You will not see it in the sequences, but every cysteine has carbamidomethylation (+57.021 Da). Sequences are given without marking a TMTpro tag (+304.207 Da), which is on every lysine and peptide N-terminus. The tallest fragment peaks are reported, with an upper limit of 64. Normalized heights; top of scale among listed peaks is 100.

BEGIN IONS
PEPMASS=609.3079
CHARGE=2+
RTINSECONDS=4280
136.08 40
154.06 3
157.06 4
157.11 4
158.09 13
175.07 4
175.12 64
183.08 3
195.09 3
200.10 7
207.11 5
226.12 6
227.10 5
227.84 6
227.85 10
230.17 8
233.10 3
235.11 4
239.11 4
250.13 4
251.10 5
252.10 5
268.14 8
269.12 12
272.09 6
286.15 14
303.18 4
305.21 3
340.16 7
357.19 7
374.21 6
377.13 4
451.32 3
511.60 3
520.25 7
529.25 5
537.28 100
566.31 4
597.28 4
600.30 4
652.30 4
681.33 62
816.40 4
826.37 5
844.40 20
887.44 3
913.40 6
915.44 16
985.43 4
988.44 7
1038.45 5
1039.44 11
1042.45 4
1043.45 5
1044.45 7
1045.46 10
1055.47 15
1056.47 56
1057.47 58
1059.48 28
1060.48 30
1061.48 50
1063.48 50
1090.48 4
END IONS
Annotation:
- Imm-Y, 136.08
- int(SS-18), 157.06
- y1-18, 157.11
- y1-17, 158.09
- int(SS), 175.07
- y1, 175.12
- int(AQ), 200.10
- int(YA-28), 207.11
- int(YA), 235.11
- y2-17, 286.15
- y2, 303.18
- cleaved tag, 305.21
- y3-17, 357.19
- y3, 374.21
- y4-17, 520.25
- y4, 537.28
- b3, 566.31
- prec-18(2+), 600.30
- y5, 652.30
- b4, 681.33
- a5, 816.40
- y7, 826.37
- b5, 844.40
- a6, 887.44
- b6, 915.44
Leading candidate: SSSDYAQR
Conf.: confident
PTMs: only the fixed ones | Elemental formula: C44[13C]7H81N13[15N]2O19 | Theoretical neutral mass: 1216.6009 Da

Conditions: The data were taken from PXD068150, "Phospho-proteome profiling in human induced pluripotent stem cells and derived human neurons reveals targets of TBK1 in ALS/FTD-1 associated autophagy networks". The biological source of the sample is Homo sapiens. Experimental condition: method: TMTpro 18-plex, Orbitrap HCD MS2. The enzyme used for digestion was trypsin. Fragmented by HCD.